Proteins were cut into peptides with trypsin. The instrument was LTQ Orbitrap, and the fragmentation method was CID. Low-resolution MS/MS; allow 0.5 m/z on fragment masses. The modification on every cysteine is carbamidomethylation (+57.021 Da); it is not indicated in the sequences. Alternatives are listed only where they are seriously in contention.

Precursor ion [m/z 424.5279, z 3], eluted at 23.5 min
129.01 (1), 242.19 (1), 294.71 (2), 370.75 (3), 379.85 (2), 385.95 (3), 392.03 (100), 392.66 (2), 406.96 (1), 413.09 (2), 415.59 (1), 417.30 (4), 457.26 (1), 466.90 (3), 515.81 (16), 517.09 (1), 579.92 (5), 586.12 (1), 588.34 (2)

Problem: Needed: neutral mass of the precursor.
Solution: Subtract 1.00728 from the m/z and multiply the result by 3: 1270.562 Da.

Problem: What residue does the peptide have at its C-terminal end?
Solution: Lysine (K).

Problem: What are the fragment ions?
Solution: {"y(5)(2+)": 294.71, "y(9)(2+)": 515.81, "y(10)(2+)": 579.92, "b(4)": 385.95, "y(9)-H3PO4(2+)": 466.90, "precursor-H3PO4(3+)": 392.03}

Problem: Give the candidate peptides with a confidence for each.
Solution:
  LKSGMS[Phospho]PEQSK (prob. 95%)

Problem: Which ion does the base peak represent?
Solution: m/z 392.03 = precursor-H3PO4(3+); the whole peptide after loss of phosphoric acid.

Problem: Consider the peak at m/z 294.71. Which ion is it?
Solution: Peak at m/z 294.71, assigned y(5)(2+): the last 5 residues (PEQSK), charge 2+.